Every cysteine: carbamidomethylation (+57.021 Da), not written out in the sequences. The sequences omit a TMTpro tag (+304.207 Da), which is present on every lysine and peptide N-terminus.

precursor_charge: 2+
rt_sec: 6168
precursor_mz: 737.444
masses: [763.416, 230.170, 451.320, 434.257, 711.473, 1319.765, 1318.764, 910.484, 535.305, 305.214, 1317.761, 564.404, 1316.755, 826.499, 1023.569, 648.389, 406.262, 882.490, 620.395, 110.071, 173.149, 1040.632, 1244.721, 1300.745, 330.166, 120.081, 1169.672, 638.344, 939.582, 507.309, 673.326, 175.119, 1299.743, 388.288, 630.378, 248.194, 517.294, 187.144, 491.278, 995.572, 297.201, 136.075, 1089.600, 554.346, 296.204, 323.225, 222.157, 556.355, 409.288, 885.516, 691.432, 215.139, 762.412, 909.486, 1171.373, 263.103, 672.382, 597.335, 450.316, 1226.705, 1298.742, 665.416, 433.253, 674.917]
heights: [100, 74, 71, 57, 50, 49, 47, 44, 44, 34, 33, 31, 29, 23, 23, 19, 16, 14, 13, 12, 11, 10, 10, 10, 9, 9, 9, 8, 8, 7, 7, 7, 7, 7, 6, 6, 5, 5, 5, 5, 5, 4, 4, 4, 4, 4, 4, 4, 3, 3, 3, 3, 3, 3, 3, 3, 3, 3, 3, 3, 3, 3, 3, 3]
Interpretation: ETIDFLK
Conf.: secure
Formula: C56[13C]14H114N10[15N]4O19
Theoretical neutral mass: 1472.8736 Da
Share of listed intensity explained: 60%
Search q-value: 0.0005
Protein match: Neuron navigator 1 (NAV1, Q8NEY1)
Position in protein: 1144-1150
Measured neutral mass: 1472.873 Da
Order not shown by the fragments: none
Peak assignments: Imm-F at 120.081, TI-28 internal at 187.144, TI internal at 215.139, DF internal at 263.103, tag ion at 305.214, TID internal at 330.166, a1 at 406.262, b1 at 434.257, y1 at 451.320, a2 at 507.309, b2-18 at 517.294, b2 at 535.305, y2 at 564.404, a3 at 620.395, b3-18 at 630.378, b3 at 648.389, y3 at 711.473, b4 at 763.416, y4 at 826.499, a5 at 882.490, b5 at 910.484, y5 at 939.582, a6 at 995.572, b6 at 1023.569, y6 at 1040.632

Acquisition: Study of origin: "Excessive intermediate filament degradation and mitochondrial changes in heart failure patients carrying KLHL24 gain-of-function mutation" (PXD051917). The sample is from Homo sapiens. Peptides were produced with trypsin as the protease. The instrument in this experiment was Orbitrap Exploris 480; ions were fragmented by HCD.